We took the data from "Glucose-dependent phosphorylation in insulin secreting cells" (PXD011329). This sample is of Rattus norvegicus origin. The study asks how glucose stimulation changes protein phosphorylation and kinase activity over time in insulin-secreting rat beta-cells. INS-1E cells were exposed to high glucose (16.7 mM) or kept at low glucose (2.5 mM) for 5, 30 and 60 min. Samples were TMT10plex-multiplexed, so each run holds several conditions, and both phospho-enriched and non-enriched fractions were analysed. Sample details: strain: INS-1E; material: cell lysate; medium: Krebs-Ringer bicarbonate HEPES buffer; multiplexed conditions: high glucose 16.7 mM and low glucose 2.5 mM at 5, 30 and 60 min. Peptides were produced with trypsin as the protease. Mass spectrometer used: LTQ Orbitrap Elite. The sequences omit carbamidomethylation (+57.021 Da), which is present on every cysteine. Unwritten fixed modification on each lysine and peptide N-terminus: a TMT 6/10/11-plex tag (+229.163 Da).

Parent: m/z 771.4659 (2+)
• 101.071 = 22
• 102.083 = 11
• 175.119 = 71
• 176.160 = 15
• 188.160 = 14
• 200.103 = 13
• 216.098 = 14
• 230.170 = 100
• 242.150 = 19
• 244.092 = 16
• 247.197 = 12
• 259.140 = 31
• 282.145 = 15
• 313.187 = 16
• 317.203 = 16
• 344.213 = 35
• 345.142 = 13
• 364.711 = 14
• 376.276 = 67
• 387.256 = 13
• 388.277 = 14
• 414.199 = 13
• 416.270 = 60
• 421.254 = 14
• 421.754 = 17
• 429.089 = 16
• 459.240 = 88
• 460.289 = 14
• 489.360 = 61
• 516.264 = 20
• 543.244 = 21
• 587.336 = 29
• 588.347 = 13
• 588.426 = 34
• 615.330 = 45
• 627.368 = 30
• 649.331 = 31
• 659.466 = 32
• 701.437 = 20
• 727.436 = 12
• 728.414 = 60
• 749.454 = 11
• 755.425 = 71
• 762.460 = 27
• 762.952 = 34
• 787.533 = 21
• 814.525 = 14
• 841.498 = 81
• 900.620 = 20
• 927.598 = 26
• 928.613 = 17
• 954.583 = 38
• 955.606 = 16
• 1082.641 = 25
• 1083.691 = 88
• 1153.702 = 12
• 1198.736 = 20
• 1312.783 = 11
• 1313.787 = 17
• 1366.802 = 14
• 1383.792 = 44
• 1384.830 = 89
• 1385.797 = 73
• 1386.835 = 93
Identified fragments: imm. Q (101.071); y1 (175.119); tag ion (230.170); y2-NH3 (259.140); int. LQA (313.187); b1 (344.213); b2 (459.240); y4 (460.289); b3 (516.264); a4 (587.336); y5 (588.347); b4 (615.330); y6 (701.437); b5 (728.414); precursor-H2O 2+ (762.460); precursor-NH3 2+ (762.952); b6 (841.498); y8 (927.598); b7 (954.583); b8 (1082.641); y10 (1083.691)
Best candidate: NDGVLLLQALTR
ID confidence: high
Modifications: only the fixed ones
Formula: C65[13C]4H121N18[15N]O20
Cleavages seen: 9 of 11
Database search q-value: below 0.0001
Precursor neutral mass: 1540.917 Da